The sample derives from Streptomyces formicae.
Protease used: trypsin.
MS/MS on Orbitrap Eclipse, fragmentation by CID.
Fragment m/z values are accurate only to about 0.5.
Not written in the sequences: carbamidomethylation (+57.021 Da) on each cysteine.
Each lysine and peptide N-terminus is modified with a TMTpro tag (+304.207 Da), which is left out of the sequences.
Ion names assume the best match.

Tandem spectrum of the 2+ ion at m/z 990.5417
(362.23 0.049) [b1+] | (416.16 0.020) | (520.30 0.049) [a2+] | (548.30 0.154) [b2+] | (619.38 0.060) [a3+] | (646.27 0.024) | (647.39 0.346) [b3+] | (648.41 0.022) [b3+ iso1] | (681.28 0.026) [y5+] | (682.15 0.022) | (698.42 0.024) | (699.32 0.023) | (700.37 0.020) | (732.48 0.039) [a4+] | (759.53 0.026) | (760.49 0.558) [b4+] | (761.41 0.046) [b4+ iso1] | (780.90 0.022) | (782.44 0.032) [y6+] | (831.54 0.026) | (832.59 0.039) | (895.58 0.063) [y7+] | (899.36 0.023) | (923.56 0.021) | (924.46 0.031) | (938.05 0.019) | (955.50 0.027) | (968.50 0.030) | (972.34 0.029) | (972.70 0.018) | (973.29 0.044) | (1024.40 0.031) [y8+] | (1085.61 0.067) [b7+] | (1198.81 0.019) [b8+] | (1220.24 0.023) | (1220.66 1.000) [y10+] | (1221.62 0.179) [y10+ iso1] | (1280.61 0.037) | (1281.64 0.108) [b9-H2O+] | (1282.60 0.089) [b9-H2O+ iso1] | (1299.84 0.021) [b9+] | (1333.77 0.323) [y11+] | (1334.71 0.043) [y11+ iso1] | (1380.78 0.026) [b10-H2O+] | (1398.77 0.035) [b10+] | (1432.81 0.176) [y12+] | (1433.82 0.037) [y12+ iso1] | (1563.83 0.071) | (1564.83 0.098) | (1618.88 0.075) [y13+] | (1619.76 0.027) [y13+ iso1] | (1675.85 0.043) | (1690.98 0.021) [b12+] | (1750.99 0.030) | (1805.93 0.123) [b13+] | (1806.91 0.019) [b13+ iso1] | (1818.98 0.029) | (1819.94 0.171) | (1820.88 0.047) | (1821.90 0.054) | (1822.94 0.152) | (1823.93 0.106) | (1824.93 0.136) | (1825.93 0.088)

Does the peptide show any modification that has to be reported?
No modification to report.

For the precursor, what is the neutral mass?
Result 1979.069 Da; calc: (m/z − 1.00728) × 2.

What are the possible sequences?
GWVIPVEITVYEDR
Probability correct: 99%
Alternative assignments: none found

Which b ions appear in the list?
b1, b2, b3, b4, b7, b8, b9, b10, b12 and b13.

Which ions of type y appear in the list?
y5, y6, y7, y8, y10, y11, y12 and y13.